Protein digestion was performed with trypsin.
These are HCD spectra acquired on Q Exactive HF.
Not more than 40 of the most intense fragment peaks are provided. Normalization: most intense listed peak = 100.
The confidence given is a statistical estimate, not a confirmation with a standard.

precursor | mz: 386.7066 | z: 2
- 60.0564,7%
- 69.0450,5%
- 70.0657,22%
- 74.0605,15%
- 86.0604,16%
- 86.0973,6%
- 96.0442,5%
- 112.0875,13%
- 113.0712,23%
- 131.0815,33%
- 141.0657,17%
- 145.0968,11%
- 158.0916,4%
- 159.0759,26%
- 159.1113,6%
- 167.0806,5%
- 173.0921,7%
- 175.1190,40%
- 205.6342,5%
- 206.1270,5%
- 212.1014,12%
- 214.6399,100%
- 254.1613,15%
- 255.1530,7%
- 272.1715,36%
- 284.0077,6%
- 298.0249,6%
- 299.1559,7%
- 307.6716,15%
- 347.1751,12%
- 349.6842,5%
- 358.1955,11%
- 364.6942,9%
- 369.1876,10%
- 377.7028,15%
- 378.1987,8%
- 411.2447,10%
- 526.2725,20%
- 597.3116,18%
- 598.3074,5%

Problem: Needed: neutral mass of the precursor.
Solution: 771.399 Da, i.e. (m/z − 1.00728) × 2.

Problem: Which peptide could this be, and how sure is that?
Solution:
- GTADRPR [fairly high]

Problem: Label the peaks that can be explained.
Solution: 70.0657 is immonium P, 74.0605 is immonium T, 112.0875 is immonium R-NH3, 131.0815 is a2, 141.0657 is b2-H2O, 145.0968 is int(TA-CO), 158.0916 is y1-NH3, 159.0759 is b2, 173.0921 is int(TA), 175.1190 is y1, 212.1014 is b3-H2O, 254.1613 is y2-H2O, 272.1715 is y2, 299.1559 is y5-NH3 2+, 307.6716 is y5 2+, 349.6842 is y6-NH3 2+, 358.1955 is y6 2+, 369.1876 is int(DRP), 377.7028 is p-H2O 2+, 411.2447 is y3-NH3, 526.2725 is y4-NH3, 597.3116 is y5-NH3

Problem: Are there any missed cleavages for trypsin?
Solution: Count: 0.

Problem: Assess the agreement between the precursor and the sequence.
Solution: The deviation from the calculated m/z of 386.7067 is -0.1 ppm.

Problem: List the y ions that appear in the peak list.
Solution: y1, y2, y5 and y6.

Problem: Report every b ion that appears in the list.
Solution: b2.